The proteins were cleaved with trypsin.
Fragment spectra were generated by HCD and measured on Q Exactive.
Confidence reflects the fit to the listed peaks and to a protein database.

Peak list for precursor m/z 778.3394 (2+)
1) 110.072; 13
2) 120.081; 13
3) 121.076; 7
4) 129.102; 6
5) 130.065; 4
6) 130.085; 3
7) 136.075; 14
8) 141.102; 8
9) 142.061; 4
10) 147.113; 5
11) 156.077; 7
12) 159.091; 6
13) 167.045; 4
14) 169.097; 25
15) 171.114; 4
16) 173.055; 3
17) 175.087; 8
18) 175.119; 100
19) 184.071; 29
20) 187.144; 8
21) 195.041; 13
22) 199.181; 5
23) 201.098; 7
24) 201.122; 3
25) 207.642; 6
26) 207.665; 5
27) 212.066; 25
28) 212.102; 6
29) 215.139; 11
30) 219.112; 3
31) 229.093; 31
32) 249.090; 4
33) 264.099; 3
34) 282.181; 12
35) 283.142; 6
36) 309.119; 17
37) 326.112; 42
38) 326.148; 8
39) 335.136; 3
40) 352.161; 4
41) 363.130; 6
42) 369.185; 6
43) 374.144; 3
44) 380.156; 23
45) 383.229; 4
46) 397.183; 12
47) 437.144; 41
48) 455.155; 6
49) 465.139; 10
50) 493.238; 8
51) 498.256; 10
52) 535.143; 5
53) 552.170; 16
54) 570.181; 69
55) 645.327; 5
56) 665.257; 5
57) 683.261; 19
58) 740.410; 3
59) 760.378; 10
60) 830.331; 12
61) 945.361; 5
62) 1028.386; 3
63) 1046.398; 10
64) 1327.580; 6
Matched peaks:
120.081  imm. F
141.102  internal-PA-CO
169.097  internal-PA
175.119  y1
187.144  internal-LT-CO
201.098  a2
212.066  b2-NH3
212.102  internal-NP
215.139  internal-LT
229.093  b2
282.181  internal-PAL
283.142  internal-NPA
309.119  b3-NH3
326.112  y2
326.148  b3
369.185  a4
380.156  b4-NH3
383.229  internal-PALT
397.183  b4
437.144  y3-H2O
455.155  y3
493.238  b5-NH3
498.256  internal-PALTD
552.170  y4-H2O
570.181  y4
645.327  internal-PALTDF
665.257  y5-H2O
683.261  y5
830.331  y6
945.361  y7
1046.398  y8
1327.580  y11
Suggested sequence: NNPALTDFIDEC[Trioxidation]R (fairly high)
Mods: trioxidation on C12
Elemental formula: C63H98N18O26S
Monoisotopic mass: 1554.6620 Da
Precursor mass error: +1.4 ppm
Share of listed intensity explained: 74%
Bond coverage: 11 of 12